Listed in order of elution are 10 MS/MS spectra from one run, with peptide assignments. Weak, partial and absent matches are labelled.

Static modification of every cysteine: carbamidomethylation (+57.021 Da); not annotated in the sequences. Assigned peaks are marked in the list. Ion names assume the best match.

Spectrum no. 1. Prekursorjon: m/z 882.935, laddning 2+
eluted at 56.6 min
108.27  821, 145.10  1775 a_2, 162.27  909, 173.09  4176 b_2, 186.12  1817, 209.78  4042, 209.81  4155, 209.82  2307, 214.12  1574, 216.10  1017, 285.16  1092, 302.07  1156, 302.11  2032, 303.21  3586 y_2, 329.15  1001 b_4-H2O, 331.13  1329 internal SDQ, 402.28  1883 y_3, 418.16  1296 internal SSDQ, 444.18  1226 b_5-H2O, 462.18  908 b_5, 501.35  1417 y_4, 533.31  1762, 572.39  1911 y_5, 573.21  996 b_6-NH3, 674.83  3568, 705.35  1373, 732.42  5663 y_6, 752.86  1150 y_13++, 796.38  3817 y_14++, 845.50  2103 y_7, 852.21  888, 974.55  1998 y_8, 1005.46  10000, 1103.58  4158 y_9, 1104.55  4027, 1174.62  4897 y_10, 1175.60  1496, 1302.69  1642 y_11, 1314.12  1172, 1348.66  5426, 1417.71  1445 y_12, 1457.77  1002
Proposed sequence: TASSDQAEEICAVVRK isolated at M+1 [99%]
Calculated monoisotopic mass: 1762.8520 Da
Order not shown by the fragments: T1-A2, R15-K16

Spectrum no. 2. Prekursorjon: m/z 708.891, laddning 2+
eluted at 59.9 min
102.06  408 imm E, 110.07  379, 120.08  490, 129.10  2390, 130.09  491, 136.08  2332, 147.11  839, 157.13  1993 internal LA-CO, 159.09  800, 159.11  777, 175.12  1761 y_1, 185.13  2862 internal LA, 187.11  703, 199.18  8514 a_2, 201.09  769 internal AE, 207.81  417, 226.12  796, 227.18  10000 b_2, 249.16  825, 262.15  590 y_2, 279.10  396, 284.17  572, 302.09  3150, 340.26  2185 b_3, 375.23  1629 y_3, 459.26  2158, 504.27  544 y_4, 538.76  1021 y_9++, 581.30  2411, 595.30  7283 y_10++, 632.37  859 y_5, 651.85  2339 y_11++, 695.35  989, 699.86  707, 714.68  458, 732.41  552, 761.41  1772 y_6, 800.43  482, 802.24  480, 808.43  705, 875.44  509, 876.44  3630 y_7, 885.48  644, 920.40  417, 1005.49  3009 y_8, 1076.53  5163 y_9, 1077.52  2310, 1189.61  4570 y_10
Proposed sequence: ILLAEDEKELSR isolated at M+1 [99%]
Calculated monoisotopic mass: 1414.7668 Da
Order not shown by the fragments: none

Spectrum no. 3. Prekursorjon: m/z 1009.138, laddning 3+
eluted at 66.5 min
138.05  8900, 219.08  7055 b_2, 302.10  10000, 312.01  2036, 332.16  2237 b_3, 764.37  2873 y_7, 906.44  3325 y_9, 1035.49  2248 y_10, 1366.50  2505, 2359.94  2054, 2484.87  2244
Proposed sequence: AM[+15.9949]LSDTATTVRNEEEPEVEAAAQTSTEK isolated at M+1 [60%]

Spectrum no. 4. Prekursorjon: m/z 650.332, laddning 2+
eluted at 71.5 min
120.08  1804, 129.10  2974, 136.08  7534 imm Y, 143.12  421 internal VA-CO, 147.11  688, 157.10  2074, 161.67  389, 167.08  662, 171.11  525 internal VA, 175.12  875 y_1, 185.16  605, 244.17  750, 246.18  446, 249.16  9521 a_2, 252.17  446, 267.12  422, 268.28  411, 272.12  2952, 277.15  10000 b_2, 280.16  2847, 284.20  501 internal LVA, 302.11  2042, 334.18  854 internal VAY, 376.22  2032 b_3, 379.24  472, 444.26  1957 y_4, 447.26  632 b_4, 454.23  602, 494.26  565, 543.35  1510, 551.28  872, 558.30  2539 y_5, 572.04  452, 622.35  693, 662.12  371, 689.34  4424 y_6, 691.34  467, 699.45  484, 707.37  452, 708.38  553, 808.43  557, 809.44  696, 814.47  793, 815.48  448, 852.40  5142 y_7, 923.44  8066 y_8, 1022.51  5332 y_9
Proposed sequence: YLVAYMNPATR isolated at M+1 [99%]
Calculated monoisotopic mass: 1297.6489 Da
Order not shown by the fragments: Y1-L2, P8-T10

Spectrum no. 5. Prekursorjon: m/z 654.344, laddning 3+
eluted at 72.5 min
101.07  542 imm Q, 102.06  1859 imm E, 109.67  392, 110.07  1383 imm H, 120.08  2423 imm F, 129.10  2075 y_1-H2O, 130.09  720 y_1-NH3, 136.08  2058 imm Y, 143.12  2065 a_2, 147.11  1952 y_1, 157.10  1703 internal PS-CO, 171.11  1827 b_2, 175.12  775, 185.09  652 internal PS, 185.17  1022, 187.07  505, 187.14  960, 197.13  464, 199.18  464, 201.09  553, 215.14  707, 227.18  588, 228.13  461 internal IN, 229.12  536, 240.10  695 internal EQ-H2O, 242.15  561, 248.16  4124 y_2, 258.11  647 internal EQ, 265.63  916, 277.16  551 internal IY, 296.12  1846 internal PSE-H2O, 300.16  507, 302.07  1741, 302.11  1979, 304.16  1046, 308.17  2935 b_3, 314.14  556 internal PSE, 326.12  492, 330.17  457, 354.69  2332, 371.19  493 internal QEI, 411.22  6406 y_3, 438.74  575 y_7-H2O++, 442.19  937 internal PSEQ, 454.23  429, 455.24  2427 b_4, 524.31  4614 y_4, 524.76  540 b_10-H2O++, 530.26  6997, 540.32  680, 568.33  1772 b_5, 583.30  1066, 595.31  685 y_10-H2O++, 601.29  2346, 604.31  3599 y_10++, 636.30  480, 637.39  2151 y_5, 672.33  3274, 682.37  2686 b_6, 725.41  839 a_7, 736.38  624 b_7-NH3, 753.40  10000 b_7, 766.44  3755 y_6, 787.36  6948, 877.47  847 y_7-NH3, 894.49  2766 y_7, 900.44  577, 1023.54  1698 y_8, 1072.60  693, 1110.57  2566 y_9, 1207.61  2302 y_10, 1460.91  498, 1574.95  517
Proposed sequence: VAHFINAPSEQEIIYTK isolated at M+1 [99%]
Calculated monoisotopic mass: 1959.0102 Da
Order not shown by the fragments: V1-A2

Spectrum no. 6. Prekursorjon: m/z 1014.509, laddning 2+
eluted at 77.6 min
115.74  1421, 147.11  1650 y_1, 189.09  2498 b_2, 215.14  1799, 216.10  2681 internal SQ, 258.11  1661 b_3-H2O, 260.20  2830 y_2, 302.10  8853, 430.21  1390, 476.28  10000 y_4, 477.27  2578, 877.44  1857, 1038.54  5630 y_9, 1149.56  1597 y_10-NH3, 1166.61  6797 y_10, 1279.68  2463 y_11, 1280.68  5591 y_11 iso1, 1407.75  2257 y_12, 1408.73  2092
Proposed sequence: TSSQSQQIQSSQFISELK isolated at M+2 [90%]
Calculated monoisotopic mass: 2025.0015 Da
Order not shown by the fragments: T1-S2, S3-Q6, S10-I14, S15-E16

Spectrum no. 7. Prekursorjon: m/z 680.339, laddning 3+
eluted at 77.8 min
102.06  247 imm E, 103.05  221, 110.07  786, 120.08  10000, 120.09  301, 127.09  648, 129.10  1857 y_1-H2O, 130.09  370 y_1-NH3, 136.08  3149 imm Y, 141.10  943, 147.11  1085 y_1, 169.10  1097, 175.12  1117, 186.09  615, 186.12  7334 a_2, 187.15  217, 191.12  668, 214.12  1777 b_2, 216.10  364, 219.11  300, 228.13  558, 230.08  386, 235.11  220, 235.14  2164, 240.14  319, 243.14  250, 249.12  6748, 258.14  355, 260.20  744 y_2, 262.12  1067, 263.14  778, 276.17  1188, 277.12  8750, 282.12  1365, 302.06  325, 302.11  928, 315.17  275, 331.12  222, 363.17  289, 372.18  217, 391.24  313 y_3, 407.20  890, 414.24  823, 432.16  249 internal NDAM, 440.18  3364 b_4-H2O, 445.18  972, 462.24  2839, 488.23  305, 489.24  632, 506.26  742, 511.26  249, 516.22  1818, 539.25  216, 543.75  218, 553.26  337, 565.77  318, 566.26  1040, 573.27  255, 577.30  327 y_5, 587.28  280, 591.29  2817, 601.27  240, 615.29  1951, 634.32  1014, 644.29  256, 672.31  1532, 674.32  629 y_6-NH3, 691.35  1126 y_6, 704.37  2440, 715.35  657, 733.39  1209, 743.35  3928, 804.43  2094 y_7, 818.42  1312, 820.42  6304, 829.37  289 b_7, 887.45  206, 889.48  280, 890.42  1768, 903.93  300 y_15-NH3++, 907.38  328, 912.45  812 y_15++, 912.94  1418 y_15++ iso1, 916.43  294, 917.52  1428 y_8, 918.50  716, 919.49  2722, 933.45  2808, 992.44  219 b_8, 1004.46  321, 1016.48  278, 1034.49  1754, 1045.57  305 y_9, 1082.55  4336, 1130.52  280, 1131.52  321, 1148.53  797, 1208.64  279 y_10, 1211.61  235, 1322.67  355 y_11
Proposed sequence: NVDEEKNYQILNDAMIK isolated at M+2 [98%]
Calculated monoisotopic mass: 2035.9885 Da
Order not shown by the fragments: N1-V2, D3-K6, D13-A14

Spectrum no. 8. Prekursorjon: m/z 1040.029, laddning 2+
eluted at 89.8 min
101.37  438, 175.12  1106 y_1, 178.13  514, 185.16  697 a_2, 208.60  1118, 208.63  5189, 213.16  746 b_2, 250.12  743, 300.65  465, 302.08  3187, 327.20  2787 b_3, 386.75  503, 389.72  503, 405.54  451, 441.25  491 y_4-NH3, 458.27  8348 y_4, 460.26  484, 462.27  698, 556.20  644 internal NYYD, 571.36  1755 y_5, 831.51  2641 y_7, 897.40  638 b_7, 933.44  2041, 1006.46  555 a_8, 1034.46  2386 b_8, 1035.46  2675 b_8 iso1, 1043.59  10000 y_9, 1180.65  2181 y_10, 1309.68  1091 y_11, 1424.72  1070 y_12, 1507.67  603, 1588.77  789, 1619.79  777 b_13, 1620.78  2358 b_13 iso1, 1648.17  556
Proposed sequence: LVNYYDEHPDFIIPVSR isolated at M+2 [99%]
Calculated monoisotopic mass: 2076.0316 Da
Order not shown by the fragments: L1-V2, P9-D10, F11-I12, P14-S16

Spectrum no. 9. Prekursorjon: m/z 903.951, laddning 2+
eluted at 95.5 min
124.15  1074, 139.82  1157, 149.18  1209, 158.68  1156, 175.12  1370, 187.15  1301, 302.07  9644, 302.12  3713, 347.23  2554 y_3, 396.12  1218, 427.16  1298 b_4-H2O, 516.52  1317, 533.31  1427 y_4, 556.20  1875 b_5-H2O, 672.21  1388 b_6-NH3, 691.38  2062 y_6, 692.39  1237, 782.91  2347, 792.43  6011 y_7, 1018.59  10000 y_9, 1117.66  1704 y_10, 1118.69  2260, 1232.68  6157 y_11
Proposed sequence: ESNNEDVILTSAWSIK isolated at M+1 [90%]
Calculated monoisotopic mass: 1804.8843 Da
Order not shown by the fragments: E1-E5, S11-A12, S14-K16

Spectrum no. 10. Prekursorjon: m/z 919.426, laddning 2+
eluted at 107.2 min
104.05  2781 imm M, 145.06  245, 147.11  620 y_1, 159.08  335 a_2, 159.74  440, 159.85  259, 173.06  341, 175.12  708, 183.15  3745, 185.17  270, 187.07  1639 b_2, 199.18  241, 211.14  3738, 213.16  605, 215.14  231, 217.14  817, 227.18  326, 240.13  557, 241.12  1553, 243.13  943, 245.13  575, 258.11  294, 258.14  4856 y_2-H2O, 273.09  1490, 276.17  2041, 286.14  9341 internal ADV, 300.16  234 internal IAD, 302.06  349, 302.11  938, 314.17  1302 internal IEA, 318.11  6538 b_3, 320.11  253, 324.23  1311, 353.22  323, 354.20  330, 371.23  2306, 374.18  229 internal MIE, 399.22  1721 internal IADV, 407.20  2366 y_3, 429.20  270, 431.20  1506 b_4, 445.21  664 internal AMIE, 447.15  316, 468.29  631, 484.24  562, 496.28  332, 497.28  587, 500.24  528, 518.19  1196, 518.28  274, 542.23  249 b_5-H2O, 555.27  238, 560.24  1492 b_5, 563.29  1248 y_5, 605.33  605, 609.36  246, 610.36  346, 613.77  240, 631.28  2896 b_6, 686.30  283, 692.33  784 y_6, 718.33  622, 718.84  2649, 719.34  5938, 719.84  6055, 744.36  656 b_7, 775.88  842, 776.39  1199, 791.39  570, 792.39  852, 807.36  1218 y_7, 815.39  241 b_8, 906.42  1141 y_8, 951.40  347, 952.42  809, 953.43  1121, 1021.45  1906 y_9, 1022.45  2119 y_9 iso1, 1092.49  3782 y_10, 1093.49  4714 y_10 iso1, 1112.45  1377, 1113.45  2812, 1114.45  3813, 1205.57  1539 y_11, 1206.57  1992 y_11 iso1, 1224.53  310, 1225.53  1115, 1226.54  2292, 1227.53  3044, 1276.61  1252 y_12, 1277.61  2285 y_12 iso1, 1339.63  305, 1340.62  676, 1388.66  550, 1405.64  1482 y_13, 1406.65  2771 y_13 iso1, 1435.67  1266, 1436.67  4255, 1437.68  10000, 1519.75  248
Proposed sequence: DAMIEAIADVDEGVMEK isolated at M+2 [99%]
Calculated monoisotopic mass: 1834.8329 Da
Order not shown by the fragments: D1-A2, G13-V14, M15-E16

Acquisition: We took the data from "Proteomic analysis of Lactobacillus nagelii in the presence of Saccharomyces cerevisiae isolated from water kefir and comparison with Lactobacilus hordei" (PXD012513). Conditions of this sample: organism: Liquorilactobacillus hordei; strain: TMW 1.1822; material: whole culture cells; treatment: none (single culture); time: 10 hour; medium: water kefir medium. Digestion: trypsin. Fragmentation: HCD; instrument: Q Exactive HF.